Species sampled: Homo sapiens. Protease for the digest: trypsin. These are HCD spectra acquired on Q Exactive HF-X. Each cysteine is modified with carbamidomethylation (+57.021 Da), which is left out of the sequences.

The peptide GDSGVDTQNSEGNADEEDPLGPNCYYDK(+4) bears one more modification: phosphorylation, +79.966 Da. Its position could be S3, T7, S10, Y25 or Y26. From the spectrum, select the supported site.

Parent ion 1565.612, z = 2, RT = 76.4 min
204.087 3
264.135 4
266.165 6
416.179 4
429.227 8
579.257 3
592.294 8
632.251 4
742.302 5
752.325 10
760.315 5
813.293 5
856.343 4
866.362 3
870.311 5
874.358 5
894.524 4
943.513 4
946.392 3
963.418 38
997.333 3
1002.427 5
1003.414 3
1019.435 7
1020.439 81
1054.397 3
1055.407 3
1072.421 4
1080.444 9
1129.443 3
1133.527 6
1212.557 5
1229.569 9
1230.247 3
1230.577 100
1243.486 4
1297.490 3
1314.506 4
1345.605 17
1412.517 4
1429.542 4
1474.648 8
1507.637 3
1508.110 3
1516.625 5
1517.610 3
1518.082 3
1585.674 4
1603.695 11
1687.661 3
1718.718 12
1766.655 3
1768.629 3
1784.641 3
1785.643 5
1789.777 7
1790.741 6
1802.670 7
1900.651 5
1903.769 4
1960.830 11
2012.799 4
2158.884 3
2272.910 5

What is seen for b7 at 632.251, b8 at 760.315 and b9 at 874.358 fits S10 and does not fit T7. Compatible with b7 at 632.251, b8 at 760.315 and b9 at 874.358: S10. Not compatible: S3. A fit to y7 at 963.418, y8 at 1020.439 and y10 at 1230.577 is obtained with S10 and not with Y25. Position of the modification: S10. Written out: GDSGVDTQNS(ph)EGNADEEDPLGPNCYYDK(+4).

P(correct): 99%
Labelled peaks: 1230.577: y10; 1020.439: y8; 963.418: y7; 1345.605: y11; 1718.718: y14; 1603.695: y13; 1960.830: y17; 752.325: y5; 429.227: y3; 1474.648: y12; 592.294: y4; 1789.777: y15; 1802.670: b18-H3PO4; 266.165: y2; 1133.527: y9; 874.358: b9; 760.315: b8; 1212.557: y10-H2O; 1516.625: precursor-H3PO4++; 2272.910: y20-H3PO4; 742.302: b8-H2O; 1900.651: b18; 813.293: PNCYYD internal; 1002.427: y8-H2O; 1412.517: b14; 2012.799: b20-H3PO4; 1314.506: b14-H3PO4; 856.343: b9-H2O; 632.251: b7; 416.179: b5; 1072.421: b11-H3PO4; 1585.674: y13-H2O; 1243.486: b13-H3PO4; 1429.542: b15-H3PO4; 1003.414: y8-NH3; 2158.884: y19-H3PO4; 946.392: y7-NH3; 1129.443: b12-H3PO4; 866.362: y6; 1687.661: b17-H3PO4